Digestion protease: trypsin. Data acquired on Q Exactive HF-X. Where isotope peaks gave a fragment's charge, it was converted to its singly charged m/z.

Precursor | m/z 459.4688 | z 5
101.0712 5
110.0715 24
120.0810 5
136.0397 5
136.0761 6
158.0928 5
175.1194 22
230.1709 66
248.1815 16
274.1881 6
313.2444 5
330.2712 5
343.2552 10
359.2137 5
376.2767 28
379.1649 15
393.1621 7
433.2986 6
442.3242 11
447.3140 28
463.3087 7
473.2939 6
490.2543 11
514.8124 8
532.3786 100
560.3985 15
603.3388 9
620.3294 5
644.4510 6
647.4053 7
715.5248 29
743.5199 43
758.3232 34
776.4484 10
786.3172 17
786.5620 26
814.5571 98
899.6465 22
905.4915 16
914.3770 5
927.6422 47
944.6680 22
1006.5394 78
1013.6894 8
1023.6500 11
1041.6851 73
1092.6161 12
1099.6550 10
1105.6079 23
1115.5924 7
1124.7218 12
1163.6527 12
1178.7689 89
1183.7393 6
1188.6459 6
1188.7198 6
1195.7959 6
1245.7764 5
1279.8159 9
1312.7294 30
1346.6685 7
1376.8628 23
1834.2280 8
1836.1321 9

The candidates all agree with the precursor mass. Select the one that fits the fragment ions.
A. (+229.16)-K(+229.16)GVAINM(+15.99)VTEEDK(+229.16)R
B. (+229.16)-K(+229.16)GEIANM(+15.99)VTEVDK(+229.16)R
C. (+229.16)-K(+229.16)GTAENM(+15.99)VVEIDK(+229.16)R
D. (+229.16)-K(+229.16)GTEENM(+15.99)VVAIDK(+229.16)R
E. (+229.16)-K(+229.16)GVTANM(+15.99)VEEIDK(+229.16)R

Best fit: A
Matched b and y ions by option: 13 for A, 5 for B, 5 for C, 4 for D and 5 for E.

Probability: 0.99
Peak labels:
y1-NH3	158.0928
y1	175.1194
tag ion	230.1709
int(DK(+229.16))	473.2939
y2	532.3786
b2	644.4510
y3	647.4053
a3	715.5248
b3	743.5199
y4	776.4484
a4	786.5620
b4	814.5571
a5	899.6465
y5	905.4915
b5	927.6422
y6	1006.5394
a6	1013.6894
b6	1041.6851
y7	1105.6079
b7-CH4SO	1124.7218
y8-CH4SO	1188.6459
b7	1188.7198